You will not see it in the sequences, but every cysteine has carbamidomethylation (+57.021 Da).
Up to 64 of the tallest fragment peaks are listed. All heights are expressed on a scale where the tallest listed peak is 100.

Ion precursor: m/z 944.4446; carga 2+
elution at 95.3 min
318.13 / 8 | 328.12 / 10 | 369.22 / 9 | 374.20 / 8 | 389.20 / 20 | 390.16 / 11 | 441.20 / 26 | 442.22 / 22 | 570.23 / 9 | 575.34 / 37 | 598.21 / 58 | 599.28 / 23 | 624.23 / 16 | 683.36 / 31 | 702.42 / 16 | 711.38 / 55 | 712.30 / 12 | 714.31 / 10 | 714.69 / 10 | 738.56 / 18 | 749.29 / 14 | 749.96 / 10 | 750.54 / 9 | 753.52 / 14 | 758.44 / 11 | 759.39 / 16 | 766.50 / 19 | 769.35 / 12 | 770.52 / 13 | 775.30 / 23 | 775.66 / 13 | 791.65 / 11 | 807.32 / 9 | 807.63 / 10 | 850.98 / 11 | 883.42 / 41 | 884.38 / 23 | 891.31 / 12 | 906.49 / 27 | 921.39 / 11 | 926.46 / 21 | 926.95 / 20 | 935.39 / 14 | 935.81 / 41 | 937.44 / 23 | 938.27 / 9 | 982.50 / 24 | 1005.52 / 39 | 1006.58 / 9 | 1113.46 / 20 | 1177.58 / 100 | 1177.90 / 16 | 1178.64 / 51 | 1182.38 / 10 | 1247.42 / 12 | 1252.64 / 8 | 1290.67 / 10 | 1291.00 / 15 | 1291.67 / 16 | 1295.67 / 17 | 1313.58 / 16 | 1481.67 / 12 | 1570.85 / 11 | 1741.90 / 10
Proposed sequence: (-17.03)-QYADHIGDVMSISVAGGGK
Est. probability: 98%
Mods: cyclisation to pyroglutamate on the N-terminus
Molecular formula: C81H126N22O28S
Backbone bonds with an ion: 11 of 18
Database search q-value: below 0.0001
Protein: Guanine nucleotide-binding protein subunit beta (AB1Y20_002127, A0AB34J882)
Residues: 175-193
Observed mass: 1886.875 Da
Peak labels:
  318.13 y4 or a3
  328.12 b3-H2O
  389.20 y5
  570.23 a5
  575.34 y7
  598.21 b5
  599.28 b5 iso1
  683.36 a6
  711.38 b6
  712.30 b6 iso1
  714.31 y15 2+
  750.54 b14 2+
  758.44 y9-NH3
  775.30 y9
  807.63 y17 2+
  883.42 b8
  884.38 b8 iso1
  906.49 y10
  935.81 prec-H2O 2+
  982.50 b9
  1005.52 y11
  1006.58 y11 iso1
  1113.46 b10
  1177.58 y13
  1290.67 y14
  1295.67 b12-H2O
  1313.58 b12
  1481.67 b14-H2O
  1570.85 b15
  1741.90 b18

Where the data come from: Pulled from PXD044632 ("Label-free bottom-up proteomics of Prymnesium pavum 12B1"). Material from Prymnesium parvum was analysed. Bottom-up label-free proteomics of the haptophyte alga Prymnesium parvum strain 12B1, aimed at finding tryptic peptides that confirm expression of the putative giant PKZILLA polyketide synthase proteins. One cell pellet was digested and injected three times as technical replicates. Recorded for this sample: strain: 12B1; material: lyophilized cell pellet; extract: tryptic peptides (urea/SDS lysate). Digest: trypsin. Fragment spectra were generated by CID and measured on Orbitrap Fusion. Low-resolution MS/MS; allow 0.5 m/z on fragment masses.